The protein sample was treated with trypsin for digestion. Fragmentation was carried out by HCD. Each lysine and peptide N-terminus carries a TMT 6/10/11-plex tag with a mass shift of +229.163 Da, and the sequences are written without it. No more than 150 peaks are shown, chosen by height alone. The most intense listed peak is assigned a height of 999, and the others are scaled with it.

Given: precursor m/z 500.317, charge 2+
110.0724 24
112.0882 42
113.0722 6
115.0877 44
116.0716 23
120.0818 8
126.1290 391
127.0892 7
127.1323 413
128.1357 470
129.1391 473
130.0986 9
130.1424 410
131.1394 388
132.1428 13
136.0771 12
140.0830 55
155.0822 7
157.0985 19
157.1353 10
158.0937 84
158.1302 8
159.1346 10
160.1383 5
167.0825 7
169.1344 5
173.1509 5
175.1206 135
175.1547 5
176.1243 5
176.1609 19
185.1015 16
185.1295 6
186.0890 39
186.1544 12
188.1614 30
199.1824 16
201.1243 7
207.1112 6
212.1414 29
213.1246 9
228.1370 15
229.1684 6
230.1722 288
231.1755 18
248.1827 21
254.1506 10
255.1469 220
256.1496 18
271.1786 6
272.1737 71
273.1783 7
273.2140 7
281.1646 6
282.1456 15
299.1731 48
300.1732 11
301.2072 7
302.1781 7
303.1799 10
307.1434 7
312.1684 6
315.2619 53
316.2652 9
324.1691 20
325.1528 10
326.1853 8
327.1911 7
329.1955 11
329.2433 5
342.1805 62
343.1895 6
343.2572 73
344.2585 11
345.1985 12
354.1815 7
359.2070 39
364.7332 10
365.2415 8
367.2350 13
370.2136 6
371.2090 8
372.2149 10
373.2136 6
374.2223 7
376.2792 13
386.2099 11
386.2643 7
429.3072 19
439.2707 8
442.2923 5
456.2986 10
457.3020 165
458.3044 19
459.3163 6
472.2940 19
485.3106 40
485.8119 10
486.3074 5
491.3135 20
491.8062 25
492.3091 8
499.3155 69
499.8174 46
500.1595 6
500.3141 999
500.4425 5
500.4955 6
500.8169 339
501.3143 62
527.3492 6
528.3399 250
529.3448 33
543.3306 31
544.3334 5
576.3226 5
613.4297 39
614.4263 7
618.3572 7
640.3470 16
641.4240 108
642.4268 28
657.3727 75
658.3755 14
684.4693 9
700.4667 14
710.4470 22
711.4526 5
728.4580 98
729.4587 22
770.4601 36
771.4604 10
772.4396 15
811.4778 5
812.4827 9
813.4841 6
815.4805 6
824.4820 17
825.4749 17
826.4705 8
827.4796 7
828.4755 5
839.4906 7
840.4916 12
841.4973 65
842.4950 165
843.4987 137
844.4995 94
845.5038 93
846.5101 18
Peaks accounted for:
m/z 175.1206: y1
m/z 272.1737: y2
m/z 359.2070: y3
m/z 472.2940: y4
m/z 543.3306: y5
m/z 657.3727: y6
m/z 343.2572: b1
m/z 457.3020: b2
m/z 528.3399: b3
m/z 641.4240: b4
m/z 728.4580: b5
m/z 158.0937: y1-NH3
m/z 255.1469: y2-NH3
m/z 342.1805: y3-NH3
m/z 228.1370: y4-NH3++
m/z 640.3470: y6-NH3
m/z 710.4470: b5-H2O
m/z 315.2619: a1
m/z 429.3072: a2
m/z 613.4297: a4
m/z 700.4667: a5
m/z 491.3135: prec-H2O++
m/z 491.8062: prec-NH3++
m/z 500.3141: prec++
m/z 157.1353: AI-CO internal
m/z 185.1295: AI internal
m/z 186.0890: NA internal
m/z 201.1243: IS internal
m/z 299.1731: NAI internal
m/z 386.2099: NAIS internal
m/z 112.0882: imm R-NH3
m/z 230.1722: intact tag
m/z 126.1290: tag reporter
m/z 127.1323: tag reporter
m/z 128.1357: tag reporter
m/z 129.1391: tag reporter
m/z 130.1424: tag reporter
m/z 131.1394: tag reporter
m/z 132.1428: tag reporter isotope
m/z 176.1243: y1 isotope
m/z 231.1755: intact tag isotope
m/z 256.1496: y2-NH3 isotope
m/z 273.1783: y2 isotope
m/z 300.1732: NAI internal isotope
m/z 316.2652: a1 isotope
m/z 344.2585: b1 isotope
m/z 458.3044: b2 isotope
m/z 492.3091: prec-NH3++ isotope
m/z 500.8169: prec++ isotope
m/z 501.3143: prec++ 2nd isotope
m/z 529.3448: b3 isotope
m/z 544.3334: y5 isotope
m/z 642.4268: b4 isotope
m/z 658.3755: y6 isotope
m/z 711.4526: b5-H2O isotope
m/z 729.4587: b5 isotope
Best candidate: LNAISPR
Certainty: 99%
Formula: C41[13C]4H79N12[15N]O12 | Intensity explained: 79% | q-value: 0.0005 | Stretches of unproven order: none